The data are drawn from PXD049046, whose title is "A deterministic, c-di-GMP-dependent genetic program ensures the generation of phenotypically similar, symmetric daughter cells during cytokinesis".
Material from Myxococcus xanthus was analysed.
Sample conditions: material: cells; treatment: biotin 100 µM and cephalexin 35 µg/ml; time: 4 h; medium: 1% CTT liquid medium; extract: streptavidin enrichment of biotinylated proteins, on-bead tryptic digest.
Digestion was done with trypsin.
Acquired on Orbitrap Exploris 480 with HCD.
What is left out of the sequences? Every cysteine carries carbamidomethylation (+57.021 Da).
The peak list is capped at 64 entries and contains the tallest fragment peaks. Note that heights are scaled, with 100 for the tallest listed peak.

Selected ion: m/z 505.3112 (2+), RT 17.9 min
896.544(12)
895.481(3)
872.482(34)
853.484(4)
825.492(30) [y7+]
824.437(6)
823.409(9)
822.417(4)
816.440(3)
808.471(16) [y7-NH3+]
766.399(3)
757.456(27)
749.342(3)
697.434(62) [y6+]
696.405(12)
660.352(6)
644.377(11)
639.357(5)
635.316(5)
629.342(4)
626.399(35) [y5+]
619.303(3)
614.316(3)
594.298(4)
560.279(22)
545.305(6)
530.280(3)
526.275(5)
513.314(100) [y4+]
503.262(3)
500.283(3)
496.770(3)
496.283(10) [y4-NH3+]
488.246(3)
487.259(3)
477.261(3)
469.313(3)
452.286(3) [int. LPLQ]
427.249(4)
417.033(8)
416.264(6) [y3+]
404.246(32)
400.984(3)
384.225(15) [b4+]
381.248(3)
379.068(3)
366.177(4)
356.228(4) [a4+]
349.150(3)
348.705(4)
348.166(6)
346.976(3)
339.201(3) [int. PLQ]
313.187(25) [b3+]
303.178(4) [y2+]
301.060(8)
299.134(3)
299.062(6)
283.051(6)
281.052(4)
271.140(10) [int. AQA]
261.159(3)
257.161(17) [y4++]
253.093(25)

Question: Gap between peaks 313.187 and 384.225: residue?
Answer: The spacing comes out at 71.038. That corresponds to alanine (A), residue mass 71.037.

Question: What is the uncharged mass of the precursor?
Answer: The expression (m/z − 1.00728) × 2 evaluates to 1008.608 Da.

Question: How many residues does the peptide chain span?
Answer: The peptide has 9 residues.

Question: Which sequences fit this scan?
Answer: LAQALPLQR
Assignment confidence: 99%
Further peaks fit a co-eluting peptide: HDLVEQLR (2+), giving 253.09 (b2+), 366.18 (b3+), 545.31 (y4+), 644.38 (y5+), 757.46 (y6+), 872.48 (y7+)